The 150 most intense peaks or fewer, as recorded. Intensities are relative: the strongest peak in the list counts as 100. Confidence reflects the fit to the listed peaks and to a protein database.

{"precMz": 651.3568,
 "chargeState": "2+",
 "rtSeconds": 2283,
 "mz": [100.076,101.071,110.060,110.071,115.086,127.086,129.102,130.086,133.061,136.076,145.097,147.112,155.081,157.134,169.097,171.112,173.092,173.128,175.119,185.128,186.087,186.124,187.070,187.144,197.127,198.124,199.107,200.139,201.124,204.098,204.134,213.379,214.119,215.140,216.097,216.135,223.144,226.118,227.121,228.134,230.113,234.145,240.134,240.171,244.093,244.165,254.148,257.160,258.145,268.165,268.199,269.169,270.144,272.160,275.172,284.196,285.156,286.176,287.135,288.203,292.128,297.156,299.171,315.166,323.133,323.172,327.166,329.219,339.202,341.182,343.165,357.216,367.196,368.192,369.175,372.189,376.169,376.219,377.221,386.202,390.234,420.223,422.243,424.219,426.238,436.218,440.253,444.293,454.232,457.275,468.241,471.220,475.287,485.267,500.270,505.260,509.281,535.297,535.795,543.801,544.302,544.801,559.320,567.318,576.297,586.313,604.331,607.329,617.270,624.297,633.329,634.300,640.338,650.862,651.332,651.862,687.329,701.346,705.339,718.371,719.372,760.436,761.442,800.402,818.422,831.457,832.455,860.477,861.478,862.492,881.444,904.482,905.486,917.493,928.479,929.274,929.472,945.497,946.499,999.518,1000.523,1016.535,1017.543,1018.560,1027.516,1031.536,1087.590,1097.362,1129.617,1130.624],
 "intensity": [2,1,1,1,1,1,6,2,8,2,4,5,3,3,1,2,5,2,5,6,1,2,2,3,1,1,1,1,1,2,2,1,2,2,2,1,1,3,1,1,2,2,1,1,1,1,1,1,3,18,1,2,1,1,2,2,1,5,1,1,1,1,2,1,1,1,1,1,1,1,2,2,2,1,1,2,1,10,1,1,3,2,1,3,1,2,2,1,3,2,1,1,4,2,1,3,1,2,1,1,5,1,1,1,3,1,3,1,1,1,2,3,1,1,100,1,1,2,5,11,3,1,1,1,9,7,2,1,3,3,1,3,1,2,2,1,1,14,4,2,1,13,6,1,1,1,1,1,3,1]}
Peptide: ATLANLNEVTQK
Conf.: confident
Other contenders: none
Theoretical neutral mass: 1300.6987 Da
Matched intensity: 42%
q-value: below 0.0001
Precursor neutral mass: 1300.699 Da
Order not shown by the fragments: A1-T2
Labelled peaks: 101.071 is Q immonium | 129.102 is y1-H2O | 130.086 is y1-NH3 | 145.097 is a2 | 147.112 is y1 | 155.081 is b2-H2O | 157.134 is internal LA-CO | 173.092 is b2 | 173.128 is internal VT-CO | 185.128 is internal LA | 186.087 is internal AN | 187.144 is internal TL-CO | 197.127 is internal TL-H2O | 200.139 is internal NL-CO | 201.124 is internal VT | 215.140 is internal TL | 216.097 is internal NE-CO | 228.134 is internal NL | 230.113 is internal TQ | 244.093 is internal NE | 257.160 is y2-H2O | 258.145 is y2-NH3 | 268.165 is b3-H2O | 269.169 is b3-H2O iso1 | 275.172 is y2 | 286.176 is b3 | 299.171 is internal LAN | 329.219 is a4 | 339.202 is b4-H2O | 357.216 is b4 | 376.219 is y3 | 377.221 is y3 iso1 | 454.232 is b5-NH3 | 457.275 is y4-H2O | 471.220 is internal NLNE | 475.287 is y4 | 567.318 is b6-NH3 | 586.313 is y5-H2O | 604.331 is y5 | 607.329 is y11-NH3++ | 701.346 is y6-NH3 | 718.371 is y6 | 719.372 is y6 iso1 | 831.457 is y7 | 832.455 is y7 iso1 | 928.479 is y8-NH3 | 945.497 is y8 | 946.499 is y8 iso1 | 999.518 is y9-NH3 | 1000.523 is y9-NH3 iso1 | 1016.535 is y9 | 1017.543 is y9 iso1 | 1129.617 is y10 | 1130.624 is y10 iso1

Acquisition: organism=Maribacter sp. MAR_2009_72. Sample details: strain: MAR_2009_72 (DSM 29384); material: cells; medium: HaHa_100V with 0.3 g/L casamino acids; treatment: galactose; dose: 2 g/L; time: harvest at OD600 0.25. Proteolysis was carried out with trypsin. The measurements used Q Exactive HF as the mass spectrometer and HCD for fragmentation.